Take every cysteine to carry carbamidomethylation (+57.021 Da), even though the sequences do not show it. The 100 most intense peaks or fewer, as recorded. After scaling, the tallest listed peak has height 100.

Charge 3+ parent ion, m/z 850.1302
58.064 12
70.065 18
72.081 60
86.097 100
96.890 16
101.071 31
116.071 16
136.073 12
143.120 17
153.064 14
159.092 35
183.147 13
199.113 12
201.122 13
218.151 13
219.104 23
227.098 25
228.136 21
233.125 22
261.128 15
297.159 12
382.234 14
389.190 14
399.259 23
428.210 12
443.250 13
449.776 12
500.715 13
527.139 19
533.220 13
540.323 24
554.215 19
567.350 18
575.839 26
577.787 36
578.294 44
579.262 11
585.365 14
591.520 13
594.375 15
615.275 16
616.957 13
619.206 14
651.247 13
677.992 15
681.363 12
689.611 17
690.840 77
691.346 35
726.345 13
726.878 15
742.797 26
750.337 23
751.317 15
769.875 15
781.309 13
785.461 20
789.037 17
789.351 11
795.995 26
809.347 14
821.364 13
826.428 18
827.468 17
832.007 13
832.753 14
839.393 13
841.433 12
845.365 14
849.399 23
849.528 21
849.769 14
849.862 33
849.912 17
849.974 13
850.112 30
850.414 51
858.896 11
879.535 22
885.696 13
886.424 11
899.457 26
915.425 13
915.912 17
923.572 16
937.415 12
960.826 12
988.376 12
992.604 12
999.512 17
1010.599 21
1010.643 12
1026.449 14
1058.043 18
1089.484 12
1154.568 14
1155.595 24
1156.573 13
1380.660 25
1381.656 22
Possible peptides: {"TALLSVQALLSAPEPDDPQDAVVAK": "fairly confident"}
Theoretical neutral mass: 2547.3432 Da; Precursor mass error: +10.0 ppm; Share of listed intensity explained: 34%; Cleavages seen: 9 of 24; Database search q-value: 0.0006; Protein: E2 ubiquitin-conjugating enzyme (L484_008835, W9RHB5); Residues the ladder does not order: T1-L4, S5-V6, Q7-L9, P13-E14, P15-D17, P18-V23, A24-K25
Fragment assignments:
- 218.15: y2
- 827.47: y8
- 1154.57: y11
- 577.79: y11(2+)
- 1380.66: y13
- 690.84: y13(2+)
- 726.35: y14(2+)
- 769.88: y15(2+)
- 826.43: y16(2+)
- 399.26: b4
- 585.37: b6
- 1010.64: b10
- 201.12: y2-NH3
- 567.35: b6-H2O
- 879.54: b9-H2O
- 992.60: b10-H2O
- 554.22: PEPDD internal
- 70.07: P immonium
- 72.08: V immonium
- 86.10: L/I immonium
- 101.07: Q immonium
- 578.29: y11(2+) iso1
- 691.35: y13(2+) iso1
- 1381.66: y13 iso1

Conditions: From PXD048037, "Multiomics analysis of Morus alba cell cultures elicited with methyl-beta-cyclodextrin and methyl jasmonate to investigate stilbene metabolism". organism=Morus alba. Conditions of this sample: material: suspension culture cells; extract: total protein, phenol extraction, tryptic digest; time: 72 h. Digestion was done with trypsin. Setup: 6550 iFunnel Q-TOF LC/MS, CID.